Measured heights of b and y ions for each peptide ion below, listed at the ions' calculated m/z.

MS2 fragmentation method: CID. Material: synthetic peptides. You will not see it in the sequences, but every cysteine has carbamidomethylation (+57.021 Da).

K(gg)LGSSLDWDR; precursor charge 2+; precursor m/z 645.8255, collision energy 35
-----
290.146:4 <y2>
356.229:25 <b2>
413.251:7 <b3>
439.704:3 <y7(2+)>
476.225:22 <y3>
500.283:6 <b4>
524.757:1 <y9(2+)>
558.770:1 <b9(2+)>
587.315:5 <b5>
591.252:12 <y4>
700.399:5 <b6>
704.336:8 <y5>
791.368:14 <y6>
815.426:15 <b7>
878.400:11 <y7>
935.422:100 <y8>
1001.505:3 <b8>
1048.506:7 <y9>
1116.532:5 <b9>
-----

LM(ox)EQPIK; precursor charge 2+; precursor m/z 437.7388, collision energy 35
-----
147.113:14 <y1>
243.158:5 <y4(2+)>
260.197:2 <y2>
261.127:25 <b2>
357.250:34 <y3>
381.197:19 <y6(2+)>
390.169:8 <b3>
485.308:9 <y4>
518.228:17 <b4>
614.351:100 <y5>
615.281:30 <b5>
728.365:26 <b6>
761.386:23 <y6>
-----

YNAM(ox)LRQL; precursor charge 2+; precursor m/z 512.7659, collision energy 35
-----
260.160:6 <y2>
278.114:41 <b2>
349.151:14 <b3>
374.213:10 <y6(2+)>
383.189:6 <b6(2+)>
416.262:38 <y3>
431.234:9 <y7(2+)>
447.219:58 <b7(2+)>
496.186:27 <b4>
529.346:32 <y4>
609.270:12 <b5>
676.381:35 <y5>
747.418:100 <y6>
765.371:26 <b6>
861.461:10 <y7>
893.430:4 <b7>
-----

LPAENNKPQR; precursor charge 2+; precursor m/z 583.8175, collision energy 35
-----
175.119:2 <y1>
211.144:2 <b2>
282.181:2 <b3>
400.230:29 <y3>
411.224:5 <b4>
443.230:5 <y7(2+)>
478.749:19 <y8(2+)>
525.267:3 <b5>
527.275:100 <y9(2+)>
528.325:21 <y4>
639.310:3 <b6>
642.368:5 <y5>
756.411:13 <y6>
767.405:16 <b7>
885.454:9 <y7>
956.491:13 <y8>
992.516:3 <b9>
1053.544:2 <y9>
-----

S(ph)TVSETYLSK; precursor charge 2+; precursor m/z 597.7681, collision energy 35
-----
234.145:20 <y2>
269.053:6 <b2>
306.174:2 <y5(2+)>
347.229:13 <y3>
368.122:49 <b3>
370.695:2 <y6(2+)>
455.154:12 <b4>
463.745:8 <y8(2+)>
510.292:22 <y4>
514.269:2 <y9(2+)>
584.196:7 <b5>
611.340:36 <y5>
685.244:6 <b6>
740.383:26 <y6>
827.415:100 <y7>
848.307:2 <b7>
926.483:15 <y8>
961.391:4 <b8>
1027.531:1 <y9>
1048.423:7 <b9>
-----

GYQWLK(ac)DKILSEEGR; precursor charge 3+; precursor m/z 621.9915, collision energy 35
-----
232.140:1 <y2>
345.674:18 <y6(2+)>
349.151:2 <b3>
361.183:4 <y3>
402.217:4 <y7(2+)>
466.264:2 <y8(2+)>
490.226:12 <y4>
523.777:4 <y9(2+)>
531.274:42 <b8(2+)>
535.230:9 <b4>
577.258:48 <y5>
587.816:99 <b9(2+)>
608.830:6 <y10(2+)>
644.358:42 <b10(2+)>
648.314:11 <b5>
665.372:6 <y11(2+)>
687.874:10 <b11(2+)>
690.342:100 <y6>
752.396:21 <b12(2+)>
758.412:16 <y12(2+)>
803.426:24 <y7>
816.917:4 <b13(2+)>
818.420:5 <b6>
822.441:7 <y13(2+)>
931.521:1 <y8>
933.446:2 <b7>
1046.548:1 <y9>
1061.542:18 <b8>
1174.625:11 <b9>
1287.710:1 <b10>
-----